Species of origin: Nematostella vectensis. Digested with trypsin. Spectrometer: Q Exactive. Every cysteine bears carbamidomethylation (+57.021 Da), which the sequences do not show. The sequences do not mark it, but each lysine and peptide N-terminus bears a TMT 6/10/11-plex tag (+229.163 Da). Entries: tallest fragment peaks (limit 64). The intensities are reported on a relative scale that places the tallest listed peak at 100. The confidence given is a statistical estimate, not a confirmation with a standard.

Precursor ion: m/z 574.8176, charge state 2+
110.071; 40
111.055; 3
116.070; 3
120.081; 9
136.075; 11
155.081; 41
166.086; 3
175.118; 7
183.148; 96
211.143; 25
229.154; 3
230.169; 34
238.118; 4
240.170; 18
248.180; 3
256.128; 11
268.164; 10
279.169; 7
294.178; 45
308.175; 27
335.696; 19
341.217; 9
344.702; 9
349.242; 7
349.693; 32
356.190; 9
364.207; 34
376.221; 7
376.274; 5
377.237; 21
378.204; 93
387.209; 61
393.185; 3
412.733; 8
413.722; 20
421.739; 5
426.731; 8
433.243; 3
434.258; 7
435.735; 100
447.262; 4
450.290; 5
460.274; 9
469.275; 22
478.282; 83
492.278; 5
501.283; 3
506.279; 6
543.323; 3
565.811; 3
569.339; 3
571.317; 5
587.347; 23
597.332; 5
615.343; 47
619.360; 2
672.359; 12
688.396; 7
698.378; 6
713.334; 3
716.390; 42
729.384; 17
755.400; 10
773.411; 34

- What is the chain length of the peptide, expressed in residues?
  8 amino acid residues.

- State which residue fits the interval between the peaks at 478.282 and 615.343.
  Spacing 137.061 -> histidine (H), residue mass 137.059.

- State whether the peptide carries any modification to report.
  The answer is no.

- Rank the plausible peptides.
  1) FTHTGPIF	99%

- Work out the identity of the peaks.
  110.071 = immonium H | 120.081 = immonium F | 155.081 = internal-GP | 166.086 = y1 | 183.148 = internal-PI-CO | 211.143 = internal-PI | 230.169 = whole tag | 238.118 = internal-TGP-H2O | 256.128 = internal-TGP | 268.164 = internal-GPI | 279.169 = y2 | 349.242 = a1 | 349.693 = b4-H2O²⁺ | 376.221 = y3 | 377.237 = b1 | 378.204 = b5-H2O²⁺ | 387.209 = b5²⁺ | 393.185 = internal-HTGP | 426.731 = b6-H2O²⁺ | 433.243 = y4 | 435.735 = b6²⁺ | 450.290 = a2 | 460.274 = b2-H2O | 478.282 = b2 | 492.278 = b7²⁺ | 565.811 = precursor-H2O²⁺ | 587.347 = a3 | 597.332 = b3-H2O | 615.343 = b3 | 688.396 = a4 | 698.378 = b4-H2O | 716.390 = b4 | 755.400 = b5-H2O | 773.411 = b5

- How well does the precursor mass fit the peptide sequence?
  The calculated m/z equals 574.8187; accordingly, the error equals -1.9 ppm.

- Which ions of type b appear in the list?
  b1, b2, b3, b4, b5, b6 and b7.